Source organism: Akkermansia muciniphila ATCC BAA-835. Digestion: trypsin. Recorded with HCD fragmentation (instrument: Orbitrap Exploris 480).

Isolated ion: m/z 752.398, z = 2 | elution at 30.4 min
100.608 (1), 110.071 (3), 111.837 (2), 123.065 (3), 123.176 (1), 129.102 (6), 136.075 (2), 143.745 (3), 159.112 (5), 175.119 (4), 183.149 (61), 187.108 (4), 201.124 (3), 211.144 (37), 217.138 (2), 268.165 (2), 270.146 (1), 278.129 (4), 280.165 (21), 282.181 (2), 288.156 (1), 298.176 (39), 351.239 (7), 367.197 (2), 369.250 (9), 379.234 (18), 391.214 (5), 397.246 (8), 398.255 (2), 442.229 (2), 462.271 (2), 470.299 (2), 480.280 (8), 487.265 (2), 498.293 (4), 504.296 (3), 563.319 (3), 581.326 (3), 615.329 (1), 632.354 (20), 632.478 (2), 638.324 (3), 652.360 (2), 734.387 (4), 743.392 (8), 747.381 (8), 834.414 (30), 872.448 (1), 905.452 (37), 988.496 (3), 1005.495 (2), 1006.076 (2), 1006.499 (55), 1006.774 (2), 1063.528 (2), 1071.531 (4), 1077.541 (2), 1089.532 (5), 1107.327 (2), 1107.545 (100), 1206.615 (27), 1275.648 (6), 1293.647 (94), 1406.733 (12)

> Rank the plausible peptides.
PLSVTTASDQLLCR
Reliability: very strong

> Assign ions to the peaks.
y10 1107.545, y12 1293.647, a2 183.149, y9 1006.499, b3 298.176, b2 211.144, y8 905.452, y7 834.414, y11 1206.615, b3-H2O 280.165, y5 632.354, b4-H2O 379.234, y13 1406.733, a4 369.250, b5-H2O 480.280, y6 747.381, parent-H2O++ 743.392, b4 397.246, y10-H2O 1089.532, y3 391.214, int SV-CO 159.112, b5 498.293, y1 175.119, int SV 187.108, y2 278.129, int LS 201.124, y12-H2O++ 638.324, y4 504.296, y9-H2O 988.496, b6-H2O 581.326, a5 470.299, b7-H2O 652.360, y4-NH3 487.265, int SVT-H2O 270.146, y5-NH3 615.329, int SVT 288.156

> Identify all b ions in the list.
b2, b3, b4 and b5.

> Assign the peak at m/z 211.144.
Assignment for m/z 211.144: b2, i.e. the first 2 residues (PL), charge 1+.

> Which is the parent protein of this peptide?
Aminoglycoside phosphotransferase (Amuc_0729, B2UQ31), residues 4 to 17.

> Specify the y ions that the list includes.
y1, y2, y3, y4, y5, y6, y7, y8, y9, y10, y11, y12 and y13.